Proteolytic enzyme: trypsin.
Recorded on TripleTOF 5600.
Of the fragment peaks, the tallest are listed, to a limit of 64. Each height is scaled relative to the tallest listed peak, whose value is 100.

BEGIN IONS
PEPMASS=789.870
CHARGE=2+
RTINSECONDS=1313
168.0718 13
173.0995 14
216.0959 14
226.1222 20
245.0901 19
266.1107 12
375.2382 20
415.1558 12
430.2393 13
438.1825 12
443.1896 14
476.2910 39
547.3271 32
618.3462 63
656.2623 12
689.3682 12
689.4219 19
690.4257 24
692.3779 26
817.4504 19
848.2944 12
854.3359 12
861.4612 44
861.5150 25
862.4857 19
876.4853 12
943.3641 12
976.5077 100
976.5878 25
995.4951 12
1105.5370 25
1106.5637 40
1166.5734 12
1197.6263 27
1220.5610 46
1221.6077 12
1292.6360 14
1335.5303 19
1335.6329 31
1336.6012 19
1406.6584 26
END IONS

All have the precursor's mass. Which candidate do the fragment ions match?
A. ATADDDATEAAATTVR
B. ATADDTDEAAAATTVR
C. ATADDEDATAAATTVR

The peptide is ATADDEDATAAATTVR (C). b and y ions that find a matching peak: 9 for A, 9 for B and 11 for C.

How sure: 0.99
Annotation:
m/z 976.5077: y10
m/z 618.3462: y6
m/z 1220.5610: y12
m/z 861.4612: y9
m/z 476.2910: y4
m/z 547.3271: y5
m/z 1335.6329: y13
m/z 1406.6584: y14
m/z 1105.5370: y11
m/z 375.2382: y3
m/z 226.1222: b3-H2O
m/z 689.3682: y7
m/z 943.3641: b10-H2O